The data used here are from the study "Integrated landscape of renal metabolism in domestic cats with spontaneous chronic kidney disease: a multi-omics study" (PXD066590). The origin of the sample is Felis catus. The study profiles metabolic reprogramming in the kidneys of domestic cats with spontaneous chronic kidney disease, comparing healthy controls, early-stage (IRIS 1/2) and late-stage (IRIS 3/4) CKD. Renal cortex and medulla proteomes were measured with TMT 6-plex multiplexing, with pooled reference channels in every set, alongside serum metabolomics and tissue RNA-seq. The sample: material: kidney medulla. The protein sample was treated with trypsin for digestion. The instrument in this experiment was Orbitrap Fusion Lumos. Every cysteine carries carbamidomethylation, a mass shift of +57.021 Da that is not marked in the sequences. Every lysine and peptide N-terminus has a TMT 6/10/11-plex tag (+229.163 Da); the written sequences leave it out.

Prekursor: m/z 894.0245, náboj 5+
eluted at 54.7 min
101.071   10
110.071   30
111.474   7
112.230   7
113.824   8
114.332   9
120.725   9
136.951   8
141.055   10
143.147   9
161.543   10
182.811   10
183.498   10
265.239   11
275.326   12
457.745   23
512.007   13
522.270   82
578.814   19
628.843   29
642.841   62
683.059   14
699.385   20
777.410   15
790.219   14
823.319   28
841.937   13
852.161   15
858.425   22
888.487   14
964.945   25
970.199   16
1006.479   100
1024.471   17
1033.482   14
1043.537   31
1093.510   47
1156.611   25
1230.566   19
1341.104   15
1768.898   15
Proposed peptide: REDAAAAEIQLSSQSPMEEQHPDALSSQHSPSTQTESTR
Confidence: fairly confident
PTMs: only the fixed ones
Chemical formula: C179[13C]4H294N55[15N]O72S
Calculated mass: 4465.0891 Da
Bonds covered: 10 of 38
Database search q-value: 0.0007
Protein: LIM domain 7 (LMO7, A0ABI7W017)
Position in protein: 960-998
Taxon: Felis catus
Measured neutral mass: 4465.086 Da
Residues the ladder does not order: R1-A7, S12-Q20, P22-Q28, P31-R39
Fragment matches: 1006.479 y(9); 522.270 b(8)++; 642.841 b(10)++; 1093.510 y(10); 1043.537 b(8); 110.071 immonium H; 964.945 y(18)++; 1156.611 b(9); 457.745 b(7)++; 699.385 b(11)++; 1230.566 y(11); 578.814 b(9)++; 1024.471 y(19)-H2O++; 1768.898 b(15)-H2O; 777.410 b(13)-H2O++; 1033.482 y(19)++; 841.937 b(14)-NH3++; 101.071 immonium Q